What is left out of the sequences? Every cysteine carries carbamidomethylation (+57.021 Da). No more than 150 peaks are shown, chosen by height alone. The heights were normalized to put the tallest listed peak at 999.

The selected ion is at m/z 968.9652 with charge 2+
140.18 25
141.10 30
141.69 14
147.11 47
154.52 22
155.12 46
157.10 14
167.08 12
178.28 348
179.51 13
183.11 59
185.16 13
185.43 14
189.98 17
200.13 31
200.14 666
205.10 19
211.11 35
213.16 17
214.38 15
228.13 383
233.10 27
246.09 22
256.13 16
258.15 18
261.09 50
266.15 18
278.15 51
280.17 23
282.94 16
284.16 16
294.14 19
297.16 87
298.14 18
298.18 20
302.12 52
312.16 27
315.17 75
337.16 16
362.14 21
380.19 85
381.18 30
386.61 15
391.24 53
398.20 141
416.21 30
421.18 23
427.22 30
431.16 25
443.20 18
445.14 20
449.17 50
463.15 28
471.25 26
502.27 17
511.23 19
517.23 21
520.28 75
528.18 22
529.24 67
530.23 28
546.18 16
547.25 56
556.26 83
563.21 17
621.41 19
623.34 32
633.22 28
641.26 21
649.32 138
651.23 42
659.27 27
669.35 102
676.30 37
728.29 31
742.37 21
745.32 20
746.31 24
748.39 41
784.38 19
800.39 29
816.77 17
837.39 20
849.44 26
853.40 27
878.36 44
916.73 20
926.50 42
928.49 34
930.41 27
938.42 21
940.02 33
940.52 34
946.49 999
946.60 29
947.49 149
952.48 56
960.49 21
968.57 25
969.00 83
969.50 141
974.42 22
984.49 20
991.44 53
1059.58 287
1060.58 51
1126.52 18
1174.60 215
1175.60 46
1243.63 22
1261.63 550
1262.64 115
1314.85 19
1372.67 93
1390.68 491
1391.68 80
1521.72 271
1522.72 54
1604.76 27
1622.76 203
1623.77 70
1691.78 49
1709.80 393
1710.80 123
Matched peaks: y1+ at 147.11; y2+ at 278.15; y3+ at 391.24; y4+ at 520.28; y5+ at 649.32; y6+ at 748.39; y7+ at 849.44; y8+ at 946.49; y9+ at 1059.58; y10+ at 1174.60; y11+ at 1261.63; y12+ at 1390.68; y13+ at 1521.72; y14+ at 1622.76; y15+ at 1709.80; b2+ at 228.13; b3+ at 315.17; b4+ at 416.21; b5+ at 547.25; b6+ at 676.30; b8+ at 878.36; b9+ at 991.44; y4-H2O+ at 502.27; y8-H2O+ at 928.49; y11-H2O+ at 1243.63; y12-H2O+ at 1372.67; y14-H2O+ at 1604.76; y15-H2O+ at 1691.78; b2-NH3+ at 211.11; b3-H2O+ at 297.16; b3-NH3+ at 298.14; b4-H2O+ at 398.20; b5-H2O+ at 529.24; b5-NH3+ at 530.23; b6-NH3+ at 659.27; b7-H2O+ at 745.32; b7-NH3+ at 746.31; b9-NH3+ at 974.42; a2+ at 200.14; TM-CO internal at 205.10; TM internal at 233.10; ME internal at 261.09; PTV-H2O internal at 280.17; PTV internal at 298.18; TME internal at 362.14; DLPT internal at 427.22; STME internal at 449.17; MESD internal at 463.15; PTVEE internal at 556.26; PTVEEL internal at 669.35; y8+ isotope at 947.49; y9+ isotope at 1060.58; y10+ isotope at 1175.60; y11+ isotope at 1262.64; y12+ isotope at 1391.68; y13+ isotope at 1522.72; y14+ isotope at 1623.77; y15+ isotope at 1710.80
Sequences that fit:
  NISTMESDLPTVEELMK: firm, 99%
PTMs: none
Calculated mass: 1935.9169 Da
Mass error: -0.6 ppm
Explained intensity: 77%
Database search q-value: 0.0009
Species: Homo sapiens
Observed mass: 1935.916 Da

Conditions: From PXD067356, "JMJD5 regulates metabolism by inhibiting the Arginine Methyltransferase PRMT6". Organisms in this study: Homo sapiens and Mus musculus. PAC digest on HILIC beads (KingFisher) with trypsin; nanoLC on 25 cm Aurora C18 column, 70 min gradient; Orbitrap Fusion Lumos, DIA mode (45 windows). Sample details: genotype: JMJD5 wild type. Protein cleavage by trypsin. The peptide ions were fragmented by HCD; the mass spectrometer was Orbitrap Fusion Lumos.